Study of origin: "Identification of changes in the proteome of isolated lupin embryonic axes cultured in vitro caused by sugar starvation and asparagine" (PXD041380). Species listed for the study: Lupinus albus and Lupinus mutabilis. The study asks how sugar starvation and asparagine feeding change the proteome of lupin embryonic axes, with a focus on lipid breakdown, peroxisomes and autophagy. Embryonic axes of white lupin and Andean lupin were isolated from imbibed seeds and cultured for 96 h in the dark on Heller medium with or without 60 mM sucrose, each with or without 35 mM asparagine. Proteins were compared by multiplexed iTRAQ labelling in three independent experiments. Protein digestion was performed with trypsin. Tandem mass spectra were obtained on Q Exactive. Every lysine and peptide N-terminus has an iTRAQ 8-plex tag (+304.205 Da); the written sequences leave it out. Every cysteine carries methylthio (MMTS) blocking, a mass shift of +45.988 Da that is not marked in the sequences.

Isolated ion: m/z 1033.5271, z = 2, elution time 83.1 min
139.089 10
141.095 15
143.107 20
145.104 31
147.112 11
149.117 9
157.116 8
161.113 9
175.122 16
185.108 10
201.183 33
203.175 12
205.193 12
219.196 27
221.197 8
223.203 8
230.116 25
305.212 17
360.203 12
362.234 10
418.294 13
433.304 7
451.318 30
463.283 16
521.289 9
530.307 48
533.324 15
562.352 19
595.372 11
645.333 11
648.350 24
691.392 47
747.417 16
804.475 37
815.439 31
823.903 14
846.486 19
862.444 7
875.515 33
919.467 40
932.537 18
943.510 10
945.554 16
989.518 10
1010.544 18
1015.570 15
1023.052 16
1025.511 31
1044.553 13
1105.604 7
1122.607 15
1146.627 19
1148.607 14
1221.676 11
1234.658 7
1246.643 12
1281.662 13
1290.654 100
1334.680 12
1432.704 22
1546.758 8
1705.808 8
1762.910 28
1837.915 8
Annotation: 175.12 y1; 305.21 intact tag; 418.29 b1; 533.32 b2; 645.33 y10^2; 648.35 b3; 1281.66 b8; 1546.76 b10
Best hit: LN(+0.98)DELYEVHQIMTR
Confidence: 0.50